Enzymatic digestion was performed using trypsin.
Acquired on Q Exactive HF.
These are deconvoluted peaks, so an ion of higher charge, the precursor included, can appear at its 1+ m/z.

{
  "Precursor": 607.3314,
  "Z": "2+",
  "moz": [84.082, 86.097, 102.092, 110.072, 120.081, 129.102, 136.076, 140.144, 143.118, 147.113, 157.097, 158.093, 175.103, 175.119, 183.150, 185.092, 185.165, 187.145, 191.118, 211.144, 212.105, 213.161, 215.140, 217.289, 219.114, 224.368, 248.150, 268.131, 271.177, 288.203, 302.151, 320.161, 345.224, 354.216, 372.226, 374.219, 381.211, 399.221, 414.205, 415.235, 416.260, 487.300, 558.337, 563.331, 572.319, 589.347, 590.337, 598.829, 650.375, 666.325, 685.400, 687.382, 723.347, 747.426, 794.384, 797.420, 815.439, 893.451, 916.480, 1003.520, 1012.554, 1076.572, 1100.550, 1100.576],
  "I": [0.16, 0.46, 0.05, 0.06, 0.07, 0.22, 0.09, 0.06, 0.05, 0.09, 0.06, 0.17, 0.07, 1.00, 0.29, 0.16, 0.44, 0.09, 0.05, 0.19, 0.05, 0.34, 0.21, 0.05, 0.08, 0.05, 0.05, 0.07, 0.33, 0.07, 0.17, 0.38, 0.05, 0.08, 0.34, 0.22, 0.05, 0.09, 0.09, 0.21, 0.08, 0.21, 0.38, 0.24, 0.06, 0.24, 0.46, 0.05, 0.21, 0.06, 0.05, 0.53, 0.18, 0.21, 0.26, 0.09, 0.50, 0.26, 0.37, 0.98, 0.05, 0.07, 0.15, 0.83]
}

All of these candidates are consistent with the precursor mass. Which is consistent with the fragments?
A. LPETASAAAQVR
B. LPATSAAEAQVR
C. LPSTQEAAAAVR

Best fit: C

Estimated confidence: near certain, 99%
Peak assignments:
m/z 175.119: y1+
m/z 345.224: y3+
m/z 416.260: y4+
m/z 487.300: y5+
m/z 558.337: y6+
m/z 687.382: y7+
m/z 815.439: y8+
m/z 916.480: y9+
m/z 1003.520: y10+
m/z 1100.576: y11+
m/z 211.144: b2+
m/z 399.221: b4+
m/z 158.093: y1-NH3+
m/z 797.420: y8-H2O+
m/z 381.211: b4-H2O+
m/z 183.150: a2+
m/z 157.097: PS-CO internal
m/z 185.092: PS internal
m/z 86.097: L/I immonium